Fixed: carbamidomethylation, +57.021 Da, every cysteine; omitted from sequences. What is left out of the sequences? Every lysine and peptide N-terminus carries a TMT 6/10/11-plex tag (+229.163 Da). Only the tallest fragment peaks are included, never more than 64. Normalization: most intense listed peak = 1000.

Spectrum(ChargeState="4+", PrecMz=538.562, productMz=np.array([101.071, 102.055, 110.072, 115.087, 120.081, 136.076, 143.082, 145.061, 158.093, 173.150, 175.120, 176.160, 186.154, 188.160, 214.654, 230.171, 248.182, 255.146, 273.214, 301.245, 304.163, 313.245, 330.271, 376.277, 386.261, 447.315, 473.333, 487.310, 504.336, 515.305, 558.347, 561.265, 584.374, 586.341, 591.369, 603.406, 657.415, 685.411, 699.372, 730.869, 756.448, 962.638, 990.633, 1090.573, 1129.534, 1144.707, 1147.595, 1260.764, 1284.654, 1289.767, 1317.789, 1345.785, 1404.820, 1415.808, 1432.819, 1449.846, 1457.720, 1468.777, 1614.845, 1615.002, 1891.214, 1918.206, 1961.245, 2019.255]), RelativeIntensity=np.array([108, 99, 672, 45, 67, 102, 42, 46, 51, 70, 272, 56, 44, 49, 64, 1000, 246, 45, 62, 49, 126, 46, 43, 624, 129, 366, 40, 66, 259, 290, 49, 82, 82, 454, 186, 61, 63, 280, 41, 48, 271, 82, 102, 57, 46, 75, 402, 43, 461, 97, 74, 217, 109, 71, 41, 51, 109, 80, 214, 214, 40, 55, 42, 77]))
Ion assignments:
imm(Q) 101.07
intact tag 230.17
y1 376.28
y2 447.32
y3-NH3 487.31
y3 504.34
y4 591.37
a7 962.64
b7 990.63
b9 1144.71
a12 1317.79
b12 1345.79
a13 1404.82
b13 1432.82
Proposed peptide: LPSRPPLPGSGGSQSGAK
How sure: almost certain, 99%
Mods: only the fixed ones | Bond coverage: 8 of 17 | From protein: Protein phosphatase methylesterase 1 (PPME1, Q9Y570) | Location: 13-30 | Stretches of unproven order: L1-L7, P8-G9, S10-G12

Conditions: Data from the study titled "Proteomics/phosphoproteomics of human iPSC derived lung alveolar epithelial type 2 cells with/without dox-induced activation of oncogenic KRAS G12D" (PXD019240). The sample was prepared from Homo sapiens. Conditions of this sample: strain: iPSC line with NKX2-1 GFP and SFTPC tdTomato reporters; material: iPSC-derived alveolar epithelial type 2 cells; genotype: doxycycline-inducible KRAS G12D in AAVS1; extract: whole proteome; tmt mix: doxycycline vs vehicle. Enzyme: trypsin. MS/MS acquired on Q Exactive HF-X. Fragment peaks have been charge-reduced to 1+ wherever their charge could be determined.